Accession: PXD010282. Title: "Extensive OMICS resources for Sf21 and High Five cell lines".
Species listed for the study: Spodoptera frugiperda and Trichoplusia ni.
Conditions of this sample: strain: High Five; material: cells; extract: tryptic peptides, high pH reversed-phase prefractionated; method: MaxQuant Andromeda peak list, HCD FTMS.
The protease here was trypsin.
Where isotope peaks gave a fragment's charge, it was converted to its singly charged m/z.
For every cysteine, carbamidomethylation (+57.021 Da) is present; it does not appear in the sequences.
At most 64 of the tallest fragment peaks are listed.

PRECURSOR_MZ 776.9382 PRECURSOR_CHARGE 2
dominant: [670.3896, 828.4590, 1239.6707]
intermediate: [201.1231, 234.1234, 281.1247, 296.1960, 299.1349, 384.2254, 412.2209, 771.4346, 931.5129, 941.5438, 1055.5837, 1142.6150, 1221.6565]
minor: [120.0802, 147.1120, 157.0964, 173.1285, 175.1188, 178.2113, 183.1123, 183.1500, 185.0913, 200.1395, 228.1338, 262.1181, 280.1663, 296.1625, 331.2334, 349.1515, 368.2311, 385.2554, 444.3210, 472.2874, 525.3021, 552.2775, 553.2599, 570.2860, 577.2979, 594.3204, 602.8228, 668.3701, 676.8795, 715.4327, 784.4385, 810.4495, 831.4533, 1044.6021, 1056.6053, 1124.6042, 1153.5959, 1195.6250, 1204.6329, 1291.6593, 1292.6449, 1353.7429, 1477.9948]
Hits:
* LSLPSNLGTPTSPLR [99%]
Mods: none
Chemical formula: C68H117N19O22
Calculated mass: 1551.8621 Da
Error: -0.1 ppm
Source protein: Cytochrome b5 reductase 4 isoform X1 (LOC113492580, A0A7E5VC72)
Species: Trichoplusia ni
Measured neutral mass: 1551.862 Da
Stretches of unproven order: L1-S2, P10-T11, P13-L14
Assignments:
175.1188 → y1
385.2554 → y3
472.2874 → y4
670.3896 → y6
771.4346 → y7
828.4590 → y8
941.5438 → y9
1055.5837 → y10
1142.6150 → y11
1239.6707 → y12
676.8795 → y13++
201.1231 → b2
368.2311 → y3-NH3
810.4495 → y8-H2O
1124.6042 → y11-H2O
1221.6565 → y12-H2O
668.3701 → y13-NH3++
183.1123 → b2-H2O
296.1960 → b3-H2O
594.3204 → b6-H2O
173.1285 → a2
157.0964 → int. PS-CO
185.0913 → int. PS
200.1395 → int. NL-CO
228.1338 → int. NL
281.1247 → int. PSN-H2O
299.1349 → int. PSN
412.2209 → int. LPSN
570.2860 → int. PSNLGT